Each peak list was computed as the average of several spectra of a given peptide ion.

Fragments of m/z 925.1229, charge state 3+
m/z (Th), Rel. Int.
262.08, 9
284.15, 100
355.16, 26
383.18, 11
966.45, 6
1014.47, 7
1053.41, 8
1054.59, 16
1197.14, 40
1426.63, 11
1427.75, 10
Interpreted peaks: [(262.08, "y2"), (284.15, "b3"), (355.16, "a4"), (383.18, "b4"), (966.45, "b9-NH3"), (1014.47, "y8"), (1054.59, "y18(2+)"), (1426.63, "y12"), (1427.75, "y12 iso1")]
Proposed peptide: VALVPWADMLNHSPEVETFLDFDK
Probability correct: 90%
Chemical formula: C128H189N29O38S
Explained intensity: 80%
Bonds covered: 6 of 23
Order taken from the database: V1-L3, P5-W6, A7-H12, S13-V16, E17-F22, D23-K24

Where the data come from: Sampled organism(s): Zea mays. Fragmentation = HCD. Fragment masses are of low resolution, good to about 0.5 m/z.